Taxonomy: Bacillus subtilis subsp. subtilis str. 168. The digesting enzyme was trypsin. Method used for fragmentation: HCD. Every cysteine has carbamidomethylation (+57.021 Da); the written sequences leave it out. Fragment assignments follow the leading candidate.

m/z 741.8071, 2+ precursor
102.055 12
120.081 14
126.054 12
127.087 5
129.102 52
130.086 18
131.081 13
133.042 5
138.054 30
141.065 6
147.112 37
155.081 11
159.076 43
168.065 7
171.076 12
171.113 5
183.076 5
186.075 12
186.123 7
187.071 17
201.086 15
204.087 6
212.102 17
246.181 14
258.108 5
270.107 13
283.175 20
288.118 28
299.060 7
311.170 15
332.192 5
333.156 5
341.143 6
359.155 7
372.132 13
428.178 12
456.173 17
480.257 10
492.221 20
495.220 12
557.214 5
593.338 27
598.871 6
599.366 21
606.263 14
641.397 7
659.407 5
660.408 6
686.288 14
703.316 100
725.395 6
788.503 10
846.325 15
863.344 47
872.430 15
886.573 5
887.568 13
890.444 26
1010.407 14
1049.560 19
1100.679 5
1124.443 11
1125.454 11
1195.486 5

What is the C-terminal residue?
K (lysine).

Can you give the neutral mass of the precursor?
Neutral mass: 1481.600 Da; formula: (m/z − 1.00728) × 2.

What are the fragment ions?
102.055 -> Imm-E, 120.081 -> Imm-F, 129.102 -> y1-H2O, 130.086 -> y1-NH3, 131.081 -> a2, 133.042 -> Imm-C(cam), 141.065 -> b2-H2O, 147.112 -> y1, 159.076 -> b2, 183.076 -> internal-EA-H2O, 187.071 -> internal-GE, 201.086 -> internal-EA, 212.102 -> internal-PN, 258.108 -> internal-GEA, 270.107 -> b3-H2O, 288.118 -> b3, 332.192 -> y3, 333.156 -> internal-ANF, 341.143 -> b4-H2O, 359.155 -> b4, 372.132 -> internal-CPN, 456.173 -> b5-NH3, 492.221 -> y4, 557.214 -> internal-PNCGQ, 606.263 -> y5, 686.288 -> y6-NH3, 703.316 -> y6, 846.325 -> y7-NH3, 863.344 -> y7, 1010.407 -> y8, 1195.486 -> y10

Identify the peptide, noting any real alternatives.
TGEANFCPNCGQK
Assignment confidence: very high, 99%

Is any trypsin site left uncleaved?
None.

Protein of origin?
Uncharacterized protein YdjI (ydjI, O34789), residues 309 to 321.

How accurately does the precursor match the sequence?
From the calculated m/z, 741.8087, an error of -2.1 ppm follows.